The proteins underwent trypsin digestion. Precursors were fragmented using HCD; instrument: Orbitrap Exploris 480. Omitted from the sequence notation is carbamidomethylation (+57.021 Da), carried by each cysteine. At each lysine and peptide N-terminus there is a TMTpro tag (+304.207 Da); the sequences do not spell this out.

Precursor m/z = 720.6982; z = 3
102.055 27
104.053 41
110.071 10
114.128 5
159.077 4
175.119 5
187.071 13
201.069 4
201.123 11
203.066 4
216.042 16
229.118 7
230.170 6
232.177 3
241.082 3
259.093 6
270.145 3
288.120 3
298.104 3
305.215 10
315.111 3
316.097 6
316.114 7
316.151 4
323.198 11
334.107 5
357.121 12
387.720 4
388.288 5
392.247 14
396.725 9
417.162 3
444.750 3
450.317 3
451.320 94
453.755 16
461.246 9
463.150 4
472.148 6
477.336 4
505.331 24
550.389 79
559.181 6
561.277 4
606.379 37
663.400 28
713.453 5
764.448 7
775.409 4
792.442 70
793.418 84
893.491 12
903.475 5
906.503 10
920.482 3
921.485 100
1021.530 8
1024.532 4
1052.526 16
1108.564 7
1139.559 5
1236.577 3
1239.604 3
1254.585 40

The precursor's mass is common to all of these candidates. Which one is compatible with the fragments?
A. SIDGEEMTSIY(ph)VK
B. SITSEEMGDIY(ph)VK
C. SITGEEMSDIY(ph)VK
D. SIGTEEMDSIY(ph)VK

SITGEEMSDIY(ph)VK, option C.

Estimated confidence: 99%
Ions assigned: [(451.320, "y1"), (550.389, "y2"), (793.418, "y3"), (906.503, "y4"), (453.755, "y4++"), (1021.530, "y5"), (1108.564, "y6"), (1239.604, "y7"), (392.247, "b1"), (505.331, "b2"), (606.379, "b3"), (663.400, "b4"), (792.442, "b5"), (921.485, "b6"), (1052.526, "b7"), (1139.559, "b8"), (1254.585, "b9"), (775.409, "y3-H2O"), (903.475, "b6-H2O"), (1236.577, "b9-H2O"), (477.336, "a2"), (764.448, "a5"), (893.491, "a6"), (1024.532, "a7"), (159.077, "TG internal"), (187.071, "GE internal"), (201.123, "DI-CO internal"), (203.066, "SD internal"), (229.118, "DI internal"), (241.082, "EE-H2O internal"), (259.093, "EE internal"), (288.120, "TGE internal"), (298.104, "GEE-H2O internal"), (316.097, "MSD-H2O internal"), (316.114, "GEE internal"), (316.151, "SDI internal"), (334.107, "MSD internal"), (357.121, "IY(ph) internal"), (417.162, "TGEE internal"), (463.150, "EMSD internal"), (472.148, "DIY(ph) internal"), (559.181, "SDIY(ph) internal"), (102.055, "imm(E)"), (104.053, "imm(M)"), (216.042, "imm(Y(ph))"), (305.215, "tag ion")]